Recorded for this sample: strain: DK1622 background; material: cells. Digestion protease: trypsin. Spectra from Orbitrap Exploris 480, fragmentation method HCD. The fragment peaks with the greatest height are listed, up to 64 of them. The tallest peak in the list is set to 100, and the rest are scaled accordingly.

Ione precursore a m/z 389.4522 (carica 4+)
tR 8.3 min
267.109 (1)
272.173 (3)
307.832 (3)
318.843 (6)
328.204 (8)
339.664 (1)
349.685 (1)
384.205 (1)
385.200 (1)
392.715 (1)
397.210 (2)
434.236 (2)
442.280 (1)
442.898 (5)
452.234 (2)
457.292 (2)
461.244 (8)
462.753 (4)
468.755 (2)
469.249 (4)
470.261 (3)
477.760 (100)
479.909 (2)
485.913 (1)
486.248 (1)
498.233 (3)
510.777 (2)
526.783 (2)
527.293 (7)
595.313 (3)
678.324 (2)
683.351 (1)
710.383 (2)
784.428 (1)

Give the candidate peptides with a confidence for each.
VEHHQGPDGRPVAR [99%]

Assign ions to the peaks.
{"442.28": "y4", "328.20": "y6^2 +GR", "434.24": "y8^2 +PD", "462.75": "y9^2 +G", "526.78": "y10^2 +Q", "595.31": "y11^2 +H", "397.21": "y11^3", "442.90": "y12^3 +H", "485.91": "y13^3 +E", "385.20": "precursor-NH3^4", "486.25": "y13^3 isotope"}

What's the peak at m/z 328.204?
Peak m/z 328.204 -> y6^2: the last 6 residues (GRPVAR), charge 2+.

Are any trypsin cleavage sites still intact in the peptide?
Missed sites: 0.

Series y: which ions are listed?
y4, y6, y8, y9, y10, y11, y12 and y13.

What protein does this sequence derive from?
Alpha-1,4 glucan phosphorylase (glgP, Q1D055), residues 210 to 223.